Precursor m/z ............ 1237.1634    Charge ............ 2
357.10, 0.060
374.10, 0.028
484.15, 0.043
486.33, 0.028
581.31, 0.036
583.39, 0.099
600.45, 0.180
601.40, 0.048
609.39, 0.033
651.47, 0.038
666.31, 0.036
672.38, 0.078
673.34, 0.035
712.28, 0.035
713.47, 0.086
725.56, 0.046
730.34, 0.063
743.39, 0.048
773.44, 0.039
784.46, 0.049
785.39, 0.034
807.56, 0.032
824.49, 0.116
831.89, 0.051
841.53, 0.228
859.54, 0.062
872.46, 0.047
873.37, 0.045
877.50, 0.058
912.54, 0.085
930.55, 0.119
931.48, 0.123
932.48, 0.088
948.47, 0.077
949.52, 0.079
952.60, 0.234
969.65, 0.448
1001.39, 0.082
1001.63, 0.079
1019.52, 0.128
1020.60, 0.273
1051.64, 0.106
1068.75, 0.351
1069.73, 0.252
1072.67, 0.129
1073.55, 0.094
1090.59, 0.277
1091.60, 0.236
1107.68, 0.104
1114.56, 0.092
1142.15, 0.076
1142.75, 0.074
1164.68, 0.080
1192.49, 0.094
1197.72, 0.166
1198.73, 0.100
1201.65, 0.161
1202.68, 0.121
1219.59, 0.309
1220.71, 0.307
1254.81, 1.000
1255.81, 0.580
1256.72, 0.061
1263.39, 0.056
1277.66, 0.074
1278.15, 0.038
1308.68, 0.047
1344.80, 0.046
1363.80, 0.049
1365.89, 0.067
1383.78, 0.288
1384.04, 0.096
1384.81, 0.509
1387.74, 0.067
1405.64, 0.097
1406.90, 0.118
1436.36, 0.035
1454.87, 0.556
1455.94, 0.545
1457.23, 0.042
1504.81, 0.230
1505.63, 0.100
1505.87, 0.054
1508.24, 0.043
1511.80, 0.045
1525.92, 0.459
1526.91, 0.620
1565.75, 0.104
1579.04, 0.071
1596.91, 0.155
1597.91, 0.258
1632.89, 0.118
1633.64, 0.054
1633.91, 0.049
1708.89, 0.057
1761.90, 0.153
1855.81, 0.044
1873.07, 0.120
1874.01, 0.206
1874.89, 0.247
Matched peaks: 486.33: y4; 583.39: b6-H2O or y5-NH3; 600.45: y5; 601.40: b6; 713.47: y6; 730.34: b7-H2O; 824.49: y7-NH3; 841.53: y7; 859.54: b8-H2O; 877.50: b8; 930.55: b9-H2O; 931.48: b9-NH3; 932.48: b9-NH3 iso1; 948.47: b9; 952.60: y8-NH3; 969.65: y8; 1001.63: b10-H2O; 1019.52: b10; 1051.64: y9-NH3; 1068.75: y9; 1069.73: y9 iso1; 1072.67: b11-H2O; 1073.55: b11-H2O iso1; 1090.59: b11; 1091.60: b11 iso1; 1197.72: y10; 1198.73: y10 iso1; 1201.65: b12-H2O or y22 2+; 1219.59: b12; 1254.81: y11; 1255.81: y11 iso1; 1365.89: y12-H2O; 1383.78: y12; 1387.74: b14-H2O; 1405.64: b14; 1454.87: y13; 1455.94: y13 iso1; 1504.81: b15; 1505.63: b15 iso1; 1525.92: y14; 1579.04: y15-H2O; 1596.91: y15; 1632.89: b16; 1708.89: y16-NH3; 1873.07: y17; 1874.01: b18; 1874.89: b18 iso1
Proposed peptide: ASLESLFEAAAEGEVQQLNLLIK
ID confidence: 99%
Theoretical neutral mass: 2472.3112 Da
Share of listed intensity explained: 66%
Bonds covered: 13 of 22
Measured neutral mass: 2472.312 Da

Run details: Recorded for this sample: organism: Sulfobacillus thermosulfidooxidans; strain: DSM 9293; genome: GCF_900176145.1; material: planktonic cells. Digestion enzyme: trypsin. Spectrometer: LTQ Orbitrap Elite. Fragment m/z values are accurate only to about 0.5.